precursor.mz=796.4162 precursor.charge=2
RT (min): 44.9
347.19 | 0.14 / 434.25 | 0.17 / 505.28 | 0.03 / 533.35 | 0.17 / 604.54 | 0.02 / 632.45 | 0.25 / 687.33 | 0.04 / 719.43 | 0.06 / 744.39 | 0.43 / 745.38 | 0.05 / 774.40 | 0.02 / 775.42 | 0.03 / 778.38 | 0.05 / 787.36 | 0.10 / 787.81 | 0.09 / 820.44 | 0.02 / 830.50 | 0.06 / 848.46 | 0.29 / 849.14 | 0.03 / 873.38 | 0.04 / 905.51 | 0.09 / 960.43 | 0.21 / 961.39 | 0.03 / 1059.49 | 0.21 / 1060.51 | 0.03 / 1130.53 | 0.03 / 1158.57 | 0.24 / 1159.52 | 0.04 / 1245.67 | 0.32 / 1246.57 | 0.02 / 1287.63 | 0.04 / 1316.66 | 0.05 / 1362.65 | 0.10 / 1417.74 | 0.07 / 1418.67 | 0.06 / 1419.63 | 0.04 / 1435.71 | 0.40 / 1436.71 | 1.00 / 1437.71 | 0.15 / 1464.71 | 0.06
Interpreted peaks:
m/z 347.19: y3
m/z 687.33: y6
m/z 744.39: y7
m/z 873.38: y8
m/z 960.43: y9
m/z 1059.49: y10
m/z 1158.57: y11
m/z 434.25: b1
m/z 533.35: b2
m/z 632.45: b3
m/z 719.43: b4
m/z 848.46: b5
m/z 905.51: b6
m/z 1130.53: b8
m/z 1245.67: b9
m/z 1316.66: b10
m/z 1417.74: b11
m/z 830.50: b5-H2O
m/z 505.28: a2
m/z 604.54: a3
m/z 820.44: a5
m/z 787.36: precursor-H2O^2+
m/z 745.38: y7 iso1
m/z 961.39: y9 iso1
m/z 1060.51: y10 iso1
m/z 1159.52: y11 iso1
m/z 1246.57: b9 iso1
m/z 1418.67: b11 iso1
Top hit: [+304.2071]-EVVSEGPQDATR (99%)
PTMs: a TMTpro tag on the N-terminus; Elemental formula: C60[13C]7H111N17[15N]2O25; Calculated mass: 1590.8174 Da; Error: +0.3 ppm; Matched intensity: 62%; Bonds covered: 10 of 11; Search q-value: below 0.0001; Species: Streptomyces formicae; Measured neutral mass: 1590.818 Da

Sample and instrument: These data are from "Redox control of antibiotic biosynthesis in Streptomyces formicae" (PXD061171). Taxonomy: Streptomyces formicae. Sample conditions: material: whole-cell biomass; medium: SFM agar; time: 5 days growth. Proteolysis: trypsin. MS instrument: Orbitrap Eclipse | fragmentation: CID. The fragment scans are low resolution (about ±0.5 m/z).